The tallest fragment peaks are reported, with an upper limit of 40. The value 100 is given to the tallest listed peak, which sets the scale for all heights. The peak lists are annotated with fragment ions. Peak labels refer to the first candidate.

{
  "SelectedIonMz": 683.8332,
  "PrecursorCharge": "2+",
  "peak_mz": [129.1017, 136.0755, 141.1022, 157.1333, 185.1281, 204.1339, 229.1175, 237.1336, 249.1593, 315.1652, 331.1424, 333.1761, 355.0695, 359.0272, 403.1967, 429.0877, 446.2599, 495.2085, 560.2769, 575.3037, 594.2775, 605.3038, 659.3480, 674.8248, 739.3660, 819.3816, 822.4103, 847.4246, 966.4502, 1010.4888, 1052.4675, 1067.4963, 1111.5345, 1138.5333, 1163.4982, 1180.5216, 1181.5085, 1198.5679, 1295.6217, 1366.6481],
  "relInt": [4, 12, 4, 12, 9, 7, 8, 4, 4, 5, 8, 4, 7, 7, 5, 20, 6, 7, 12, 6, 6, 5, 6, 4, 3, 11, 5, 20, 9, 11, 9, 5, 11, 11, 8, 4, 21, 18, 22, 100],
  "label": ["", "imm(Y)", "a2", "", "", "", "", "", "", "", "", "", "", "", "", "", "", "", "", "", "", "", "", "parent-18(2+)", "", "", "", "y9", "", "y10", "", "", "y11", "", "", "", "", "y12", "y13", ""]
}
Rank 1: APSTYGGGLS[Formyl]VSSR
How sure: outside chance
Other contenders: APSTYGGGLSVSS[Formyl]R, outside chance; APSTYGGGLSVS[Formyl]SR, outside chance
Too few site-determining ions to place the modification firmly.

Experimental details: Taxon: Mus musculus. Recorded for this sample: material: CD4+ effector T cells; extract: Strep-Tactin affinity purification of PD-1 complexes. Proteolysis: trypsin. Instrument | Orbitrap Fusion Lumos. Processing: isotope clusters collapsed and converted to charge 1; other peaks left as measured.